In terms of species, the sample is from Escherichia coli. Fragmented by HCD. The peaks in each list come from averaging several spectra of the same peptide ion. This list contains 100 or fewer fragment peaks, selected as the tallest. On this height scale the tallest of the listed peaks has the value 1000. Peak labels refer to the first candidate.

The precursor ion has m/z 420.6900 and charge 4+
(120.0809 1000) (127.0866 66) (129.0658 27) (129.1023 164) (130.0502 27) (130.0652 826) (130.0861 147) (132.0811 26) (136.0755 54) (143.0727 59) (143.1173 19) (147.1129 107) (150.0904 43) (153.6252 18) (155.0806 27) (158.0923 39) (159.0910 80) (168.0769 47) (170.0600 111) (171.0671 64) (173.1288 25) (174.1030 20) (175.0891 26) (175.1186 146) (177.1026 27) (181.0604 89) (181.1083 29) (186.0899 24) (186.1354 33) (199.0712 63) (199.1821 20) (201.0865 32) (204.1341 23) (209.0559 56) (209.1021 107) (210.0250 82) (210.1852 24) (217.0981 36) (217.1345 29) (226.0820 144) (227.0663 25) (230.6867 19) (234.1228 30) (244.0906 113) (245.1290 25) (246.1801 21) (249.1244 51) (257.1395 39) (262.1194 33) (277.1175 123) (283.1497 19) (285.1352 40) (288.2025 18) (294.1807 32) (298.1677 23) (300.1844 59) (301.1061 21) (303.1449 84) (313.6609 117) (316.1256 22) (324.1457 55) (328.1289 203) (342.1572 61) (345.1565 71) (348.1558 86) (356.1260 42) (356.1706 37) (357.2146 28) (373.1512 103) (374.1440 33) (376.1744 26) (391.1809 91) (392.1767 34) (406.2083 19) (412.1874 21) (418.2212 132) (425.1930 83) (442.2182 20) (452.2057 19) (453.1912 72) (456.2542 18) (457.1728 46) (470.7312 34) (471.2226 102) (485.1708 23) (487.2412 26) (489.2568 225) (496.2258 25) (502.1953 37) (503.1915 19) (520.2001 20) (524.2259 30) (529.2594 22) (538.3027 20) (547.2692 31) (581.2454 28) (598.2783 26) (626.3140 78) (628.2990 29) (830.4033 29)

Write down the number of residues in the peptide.
14 amino acid residues.

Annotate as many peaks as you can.
120.0809 Imm-F, 158.0923 y1-NH3, 159.0910 Imm-W, 175.1186 y1, 226.0820 b2-H2O, 227.0663 b2-NH3, 244.0906 b2, 245.1290 y4^2, 313.6609 y5^2, 342.1572 int GFH, 348.1558 int FEA, 356.1706 int FHA, 373.1512 b3-H2O, 418.2212 y3, 452.2057 int HAGW, 471.2226 y8-NH3^2, 489.2568 y4, 502.1953 b4-H2O, 503.1915 b4-H2O 13C, 520.2001 b4, 626.3140 y5, 830.4033 y7

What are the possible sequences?
  ENFEAMQGFHAGWR [almost certain]

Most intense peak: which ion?
For m/z 120.0809, the assignment is Imm-F: the immonium ion of phenylalanine.

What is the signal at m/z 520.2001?
That's b4 at m/z 520.2001, in other words the first 4 residues (ENFE), charge 1+.

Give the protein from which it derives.
Lactaldehyde dehydrogenase (aldA, P25553), residues 440 to 453.

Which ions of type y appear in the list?
y1, y3, y4, y5 and y7.